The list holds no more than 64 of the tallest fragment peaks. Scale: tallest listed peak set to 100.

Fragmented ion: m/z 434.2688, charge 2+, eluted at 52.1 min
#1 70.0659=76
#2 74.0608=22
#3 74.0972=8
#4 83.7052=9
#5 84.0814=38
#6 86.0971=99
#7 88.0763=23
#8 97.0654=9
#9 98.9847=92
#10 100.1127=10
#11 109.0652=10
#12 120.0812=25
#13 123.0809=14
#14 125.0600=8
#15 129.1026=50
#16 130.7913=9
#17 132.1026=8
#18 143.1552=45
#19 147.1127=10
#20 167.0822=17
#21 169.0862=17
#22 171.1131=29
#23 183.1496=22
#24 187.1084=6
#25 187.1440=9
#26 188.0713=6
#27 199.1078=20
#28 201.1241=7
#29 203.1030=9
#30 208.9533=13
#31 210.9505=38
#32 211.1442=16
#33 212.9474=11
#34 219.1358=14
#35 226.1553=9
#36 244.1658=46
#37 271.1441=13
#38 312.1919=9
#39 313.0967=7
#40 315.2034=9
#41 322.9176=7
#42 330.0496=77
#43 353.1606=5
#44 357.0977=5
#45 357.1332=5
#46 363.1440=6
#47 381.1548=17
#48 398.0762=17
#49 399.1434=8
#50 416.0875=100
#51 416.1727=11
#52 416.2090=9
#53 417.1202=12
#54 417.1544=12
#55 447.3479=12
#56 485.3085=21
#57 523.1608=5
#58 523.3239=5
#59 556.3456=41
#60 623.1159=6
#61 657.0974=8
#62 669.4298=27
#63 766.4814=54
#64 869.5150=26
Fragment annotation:
147.1127,y1+
244.1658,y2+
315.2034,y3+
485.3085,y5+
556.3456,y6+
669.4298,y7+
766.4814,y8+
199.1078,b2+
312.1919,b3+
129.1026,y1-H2O+
226.1553,y2-H2O+
74.0608,a1+
171.1131,a2+
523.3239,internal-PLAGLA
70.0659,imm P
84.0814,imm K-NH3
86.0971,imm L/I
Interpretation: TPLAGLAPK
Chance of being right: 99%
Modified residues: none
Elemental formula: C40H70N10O11
Calculated monoisotopic mass: 866.5226 Da
Precursor mass error: +0.6 ppm
Matched intensity: 41%
Bond coverage: 7 of 8
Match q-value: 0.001
Protein: Bromodomain adjacent to zinc finger domain protein 2A (BAZ2A, Q9UIF9)
Position in protein: 1377-1385
Species: Homo sapiens
Measured neutral mass: 866.523 Da

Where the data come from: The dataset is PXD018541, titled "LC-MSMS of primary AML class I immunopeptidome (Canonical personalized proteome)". Sample organism: Homo sapiens. Sample details: material: leukemic blasts; clinical group: acute myeloid leukemia; extract: MHC class I peptides. These peptides were analyzed without prior protease digestion. Mass spectrometer: Q Exactive HF.